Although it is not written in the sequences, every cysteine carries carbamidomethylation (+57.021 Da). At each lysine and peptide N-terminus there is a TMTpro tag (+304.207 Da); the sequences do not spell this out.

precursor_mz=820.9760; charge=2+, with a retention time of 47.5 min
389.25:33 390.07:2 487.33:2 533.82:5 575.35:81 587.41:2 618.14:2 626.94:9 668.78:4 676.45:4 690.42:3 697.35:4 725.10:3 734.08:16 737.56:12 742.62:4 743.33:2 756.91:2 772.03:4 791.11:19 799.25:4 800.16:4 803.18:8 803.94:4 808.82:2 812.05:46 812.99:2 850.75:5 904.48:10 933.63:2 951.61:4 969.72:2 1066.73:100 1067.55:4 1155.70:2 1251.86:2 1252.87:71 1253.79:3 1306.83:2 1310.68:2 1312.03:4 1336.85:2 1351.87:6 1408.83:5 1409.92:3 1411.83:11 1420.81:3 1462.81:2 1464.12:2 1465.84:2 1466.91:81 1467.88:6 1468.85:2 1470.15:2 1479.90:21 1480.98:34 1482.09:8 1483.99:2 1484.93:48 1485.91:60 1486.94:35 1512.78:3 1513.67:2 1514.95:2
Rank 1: KLTDADVDR
Estimated probability: 0.99
Elemental formula: C58[13C]14H123N15[15N]4O23; Monoisotopic mass: 1639.9390 Da; Mass error: -1.0 ppm; Explained intensity: 60%; From protein: NAD-glutamate dehydrogenase (DEJ46_24635, A0A5P2AWI4); Neutral mass: 1639.937 Da; Cleavage: one end was not made by the enzyme
Marked peaks: 1066.73 is b4 | 1466.91 is b8 | 575.35 is y5 | 1252.87 is b6 | 812.05 is prec-H2O^2 | 389.25 is y3 | 734.08 is b8^2 | 737.56 is b1 | 904.48 is y8 | 626.94 is b6^2 | 1467.88 is b8 iso1 | 1351.87 is b7 | 850.75 is b2 | 676.45 is b7^2 | 1067.55 is b4 iso1 | 951.61 is b3 | 690.42 is y6 | 1253.79 is b6 iso1 | 487.33 is y4-NH3 | 390.07 is y3 iso1

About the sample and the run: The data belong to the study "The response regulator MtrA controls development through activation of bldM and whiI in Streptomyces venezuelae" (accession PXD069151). Species: Streptomyces venezuelae. Conditions of this sample: strain: NRRL B-65442; material: mycelium from agar colonies; time: 5 days; mixed channels: wild type and mtrA deletion, each on MYM agar and R2YE agar; genome: NZ_CP018074.1. Enzyme: trypsin. Precursors were fragmented using CID; instrument: Orbitrap Eclipse. Fragment m/z values are accurate only to about 0.5.